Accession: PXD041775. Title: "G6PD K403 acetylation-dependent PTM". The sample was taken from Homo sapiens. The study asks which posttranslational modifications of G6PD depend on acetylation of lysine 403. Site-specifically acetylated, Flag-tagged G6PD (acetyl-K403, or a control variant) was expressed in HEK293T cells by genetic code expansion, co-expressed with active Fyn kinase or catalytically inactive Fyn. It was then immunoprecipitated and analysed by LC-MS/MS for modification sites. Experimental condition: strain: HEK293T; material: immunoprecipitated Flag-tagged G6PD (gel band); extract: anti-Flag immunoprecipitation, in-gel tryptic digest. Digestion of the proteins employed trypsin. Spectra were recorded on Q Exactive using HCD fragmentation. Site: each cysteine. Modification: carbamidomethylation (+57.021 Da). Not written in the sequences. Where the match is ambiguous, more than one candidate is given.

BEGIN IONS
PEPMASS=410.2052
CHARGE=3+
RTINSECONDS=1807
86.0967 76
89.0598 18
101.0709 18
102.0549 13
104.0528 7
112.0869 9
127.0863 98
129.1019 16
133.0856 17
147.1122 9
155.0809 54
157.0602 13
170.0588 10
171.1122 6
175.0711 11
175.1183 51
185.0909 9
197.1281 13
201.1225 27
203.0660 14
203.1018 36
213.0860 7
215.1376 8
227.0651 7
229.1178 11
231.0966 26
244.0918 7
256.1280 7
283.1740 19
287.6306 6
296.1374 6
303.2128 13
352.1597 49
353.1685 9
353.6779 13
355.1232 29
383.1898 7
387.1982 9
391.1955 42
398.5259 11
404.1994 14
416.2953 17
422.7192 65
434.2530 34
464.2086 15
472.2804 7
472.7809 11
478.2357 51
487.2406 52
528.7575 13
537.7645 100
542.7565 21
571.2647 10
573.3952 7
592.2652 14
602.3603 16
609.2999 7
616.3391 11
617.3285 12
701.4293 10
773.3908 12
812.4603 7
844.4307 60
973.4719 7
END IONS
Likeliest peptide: GPTEAD[Dehydrated]ELMKR
Reliability: tentative, 60%
Other contenders: GPTEADE[Dehydrated]LMKR [doubtful, 25%]
Localization is not certain.
Protein match: Glucose-6-phosphate 1-dehydrogenase (G6PD, P11413)
Species: Homo sapiens
Fragment assignments (best match): 175.1183 y1, 303.2128 y2, 434.2530 y3, 773.3908 y6, 387.1982 y6^2+, 844.4307 y7, 422.7192 y7^2+, 973.4719 y8, 487.2406 y8^2+, 537.7645 y9^2+, 391.1955 y10^3+, 155.0809 b2, 256.1280 b3, 478.2357 y8-H2O^2+, 528.7575 y9-H2O^2+, 127.0863 a2, 404.1994 precursor-H2O^3+, 203.1018 TE-CO internal, 213.0860 TE-H2O internal, 227.0651 D[Dehydrated]E internal, 231.0966 TE internal, 86.0967 imm. L/I, 102.0549 imm. E, 104.0528 imm. M, 112.0869 imm. R-NH3